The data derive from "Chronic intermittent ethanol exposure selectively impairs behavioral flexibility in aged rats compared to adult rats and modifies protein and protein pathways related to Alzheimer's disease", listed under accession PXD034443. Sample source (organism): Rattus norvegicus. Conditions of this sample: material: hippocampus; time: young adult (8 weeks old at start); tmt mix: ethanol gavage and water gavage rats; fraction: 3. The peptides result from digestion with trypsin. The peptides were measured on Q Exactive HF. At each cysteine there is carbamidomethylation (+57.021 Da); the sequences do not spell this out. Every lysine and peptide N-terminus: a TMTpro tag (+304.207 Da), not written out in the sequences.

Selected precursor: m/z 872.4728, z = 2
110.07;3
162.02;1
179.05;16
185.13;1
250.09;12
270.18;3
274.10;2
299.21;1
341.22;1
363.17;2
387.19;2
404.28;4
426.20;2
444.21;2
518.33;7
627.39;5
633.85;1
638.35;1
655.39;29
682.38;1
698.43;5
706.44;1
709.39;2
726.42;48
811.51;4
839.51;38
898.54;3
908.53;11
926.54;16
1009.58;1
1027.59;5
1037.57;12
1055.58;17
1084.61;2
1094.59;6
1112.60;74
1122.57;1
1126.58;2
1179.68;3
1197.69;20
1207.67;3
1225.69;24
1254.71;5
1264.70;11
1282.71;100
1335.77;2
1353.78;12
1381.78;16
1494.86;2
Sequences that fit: {"VNHALSEGLGVIAC": "high"}
PTMs: only the fixed ones; Elemental formula: C69[13C]7H127N19[15N]2O23S; Mass error: +0.0 ppm; Explained intensity: 97%; Stretches of unproven order: none
Marked peaks: imm H (110.07), y1+ (179.05), internal AL (185.13), y2+ (250.09), internal LGV (270.18), internal SEG (274.10), internal GVIA (341.22), y3+ (363.17), internal LSEG (387.19), b1+ (404.28), b2+ (518.33), a3+ (627.39), b3-NH3+ (638.35), b3+ (655.39), b11-H2O++ (682.38), a4+ (698.43), b4-NH3+ (709.39), b4+ (726.42), a5+ (811.51), b5+ (839.51), a6+ (898.54), b6-H2O+ (908.53), b6+ (926.54), a7+ (1027.59), b7-H2O+ (1037.57), b7+ (1055.58), a8+ (1084.61), b8-H2O+ (1094.59), b8+ (1112.60), a9+ (1197.69), b9-H2O+ (1207.67), b9+ (1225.69), a10+ (1254.71), b10-H2O+ (1264.70), b10+ (1282.71), a11+ (1353.78), b11+ (1381.78), b12+ (1494.86)